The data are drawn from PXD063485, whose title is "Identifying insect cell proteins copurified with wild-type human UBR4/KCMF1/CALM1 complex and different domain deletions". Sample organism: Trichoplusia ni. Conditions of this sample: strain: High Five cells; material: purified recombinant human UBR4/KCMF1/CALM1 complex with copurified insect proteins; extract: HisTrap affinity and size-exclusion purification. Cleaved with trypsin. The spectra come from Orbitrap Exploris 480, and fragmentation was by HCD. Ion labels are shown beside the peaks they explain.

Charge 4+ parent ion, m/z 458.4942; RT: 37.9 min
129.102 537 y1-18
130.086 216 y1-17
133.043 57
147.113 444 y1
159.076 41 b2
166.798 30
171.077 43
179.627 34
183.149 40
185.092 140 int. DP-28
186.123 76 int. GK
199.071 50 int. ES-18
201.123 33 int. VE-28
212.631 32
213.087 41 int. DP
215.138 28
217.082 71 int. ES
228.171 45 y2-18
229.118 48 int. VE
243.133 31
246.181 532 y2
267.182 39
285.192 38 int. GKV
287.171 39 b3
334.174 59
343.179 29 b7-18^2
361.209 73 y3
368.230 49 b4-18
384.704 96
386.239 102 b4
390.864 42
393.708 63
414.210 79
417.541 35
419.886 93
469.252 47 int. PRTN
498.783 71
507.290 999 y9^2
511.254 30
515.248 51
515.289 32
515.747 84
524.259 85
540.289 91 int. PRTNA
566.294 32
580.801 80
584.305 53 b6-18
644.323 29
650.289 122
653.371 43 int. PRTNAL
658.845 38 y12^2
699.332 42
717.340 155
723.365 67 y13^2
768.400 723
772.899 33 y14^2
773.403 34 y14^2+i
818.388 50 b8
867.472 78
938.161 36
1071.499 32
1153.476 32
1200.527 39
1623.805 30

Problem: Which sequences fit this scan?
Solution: TGKVESTDPRTNALDVK
Confidence: fairly high
Also possible: TGKVESDTPRTNALDVK, very low
Two adjacent residues could be the other way round.

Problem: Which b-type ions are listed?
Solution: b2, b3, b4 and b8.

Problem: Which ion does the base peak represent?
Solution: Peak at m/z 507.290, assigned y9^2: the last 9 residues (PRTNALDVK), charge 2+.